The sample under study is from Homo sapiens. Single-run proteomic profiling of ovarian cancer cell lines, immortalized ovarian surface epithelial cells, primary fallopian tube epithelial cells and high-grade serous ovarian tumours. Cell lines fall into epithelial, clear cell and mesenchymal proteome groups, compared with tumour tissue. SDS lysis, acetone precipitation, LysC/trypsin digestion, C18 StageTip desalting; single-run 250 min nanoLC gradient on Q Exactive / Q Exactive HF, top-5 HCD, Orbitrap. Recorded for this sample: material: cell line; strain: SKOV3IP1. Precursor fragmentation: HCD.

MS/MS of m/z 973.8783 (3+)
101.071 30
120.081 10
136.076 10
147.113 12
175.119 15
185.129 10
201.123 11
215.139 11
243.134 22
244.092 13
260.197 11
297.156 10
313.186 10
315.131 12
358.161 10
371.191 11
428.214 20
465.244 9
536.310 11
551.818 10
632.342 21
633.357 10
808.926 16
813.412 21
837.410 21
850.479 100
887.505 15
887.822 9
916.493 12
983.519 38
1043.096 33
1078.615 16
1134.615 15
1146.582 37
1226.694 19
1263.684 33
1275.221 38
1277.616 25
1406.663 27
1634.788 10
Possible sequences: {"LEQPPAQAPLVTGLGALPLHAQSLVGADR": 0.90}
Theoretical neutral mass: 2918.5978 Da
Precursor error: +5.2 ppm
Intensity explained: 51%
Backbone bonds with an ion: 8 of 28
Protein match: Histone deacetylase 4 (HDAC4, P56524)
Species: Homo sapiens
Stretches of unproven order: L1-E2, P5-Q7, P9-L17, P18-H20, A21-D28
Annotated peaks: 101.07 [imm. Q], 175.12 [y1], 215.14 [a2], 243.13 [b2], 244.09 [int(GAD)], 297.16 [int(PAQ)], 371.19 [b3], 465.24 [int(PPAQA)], 632.34 [y12++], 850.48 [y26+++], 916.49 [y9], 1043.10 [y21++], 1078.62 [y22++], 1226.69 [y25++], 1263.68 [y12], 1275.22 [y26++]